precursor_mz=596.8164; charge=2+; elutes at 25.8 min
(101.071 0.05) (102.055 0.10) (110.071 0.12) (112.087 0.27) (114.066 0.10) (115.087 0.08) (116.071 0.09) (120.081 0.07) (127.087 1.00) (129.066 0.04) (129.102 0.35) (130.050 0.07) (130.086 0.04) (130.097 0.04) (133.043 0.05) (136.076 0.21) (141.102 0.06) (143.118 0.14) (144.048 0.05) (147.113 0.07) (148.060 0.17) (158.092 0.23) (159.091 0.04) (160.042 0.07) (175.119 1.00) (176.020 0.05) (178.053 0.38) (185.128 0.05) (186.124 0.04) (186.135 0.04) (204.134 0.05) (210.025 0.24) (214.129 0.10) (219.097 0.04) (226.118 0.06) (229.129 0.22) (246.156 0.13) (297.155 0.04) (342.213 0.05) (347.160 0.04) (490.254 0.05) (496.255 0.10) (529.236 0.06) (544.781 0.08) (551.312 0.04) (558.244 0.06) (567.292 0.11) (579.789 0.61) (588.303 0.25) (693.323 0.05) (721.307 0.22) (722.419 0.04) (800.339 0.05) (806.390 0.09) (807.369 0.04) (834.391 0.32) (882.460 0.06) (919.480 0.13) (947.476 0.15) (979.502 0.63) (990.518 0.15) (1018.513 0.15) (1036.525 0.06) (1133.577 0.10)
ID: [+57.0215]-RPC[+57.0215]SYLIAR
How sure: 80%
Measured neutral mass: 1191.618 Da
Labelled peaks:
y1: 175.119
y8: 979.502
b6: 834.391
imm. R-NH3: 112.087
prec-NH3^2: 588.303
y1-NH3: 158.092
y2-NH3: 229.129
b5: 721.307
imm. Y: 136.076
b8: 1018.513
a8: 990.518
b7: 947.476
a7: 919.480
y2: 246.156
b1: 214.129
b4: 558.244
y8^2: 490.254
internal IA: 185.128
imm. C(cam): 133.043
y3-NH3: 342.213
y6: 722.419
a1: 186.135

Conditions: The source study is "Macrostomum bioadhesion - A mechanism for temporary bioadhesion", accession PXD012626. The biological source of the sample is Macrostomum lignano. Recorded for this sample: strain: DV1; material: adhesive footprints. Digestion enzyme: trypsin. Fragmentation was carried out by HCD, with Q Exactive as the instrument.